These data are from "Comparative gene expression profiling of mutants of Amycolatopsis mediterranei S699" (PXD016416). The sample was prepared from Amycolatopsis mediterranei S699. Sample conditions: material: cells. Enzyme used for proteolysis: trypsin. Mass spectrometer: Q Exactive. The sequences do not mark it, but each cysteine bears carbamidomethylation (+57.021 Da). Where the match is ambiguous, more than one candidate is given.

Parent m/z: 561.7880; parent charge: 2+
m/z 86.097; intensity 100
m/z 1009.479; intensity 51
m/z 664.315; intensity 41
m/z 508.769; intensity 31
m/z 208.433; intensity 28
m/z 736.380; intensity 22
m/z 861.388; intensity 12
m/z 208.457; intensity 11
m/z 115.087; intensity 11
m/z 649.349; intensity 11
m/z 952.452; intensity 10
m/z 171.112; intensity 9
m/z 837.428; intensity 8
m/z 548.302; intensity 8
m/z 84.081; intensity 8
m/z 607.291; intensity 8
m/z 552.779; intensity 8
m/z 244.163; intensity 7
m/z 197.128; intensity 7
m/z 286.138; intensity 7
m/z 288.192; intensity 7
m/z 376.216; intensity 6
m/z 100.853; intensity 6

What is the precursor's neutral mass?
From (m/z − 1.00728) × 2 we get 1121.561 Da.

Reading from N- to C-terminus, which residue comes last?
Lysine, i.e. K.

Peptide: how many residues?
It contains 12 residues.

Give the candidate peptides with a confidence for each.
* IGDTSTATAASK	99%

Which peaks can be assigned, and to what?
376.216,y_4
548.302,y_6
649.349,y_7
736.380,y_8
837.428,y_9
952.452,y_10
1009.479,y_11
171.112,b_2
286.138,b_3
552.779,parent-H2O^2
84.081,imm. K-NH3
86.097,imm. L/I

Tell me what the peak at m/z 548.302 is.
m/z 548.302 is assigned as y_6, that is, the last 6 residues (ATAASK), charge 1+.

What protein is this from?
Diaminopimelate decarboxylase (RAM_26620, A0A9R0P028), residues 161 to 172.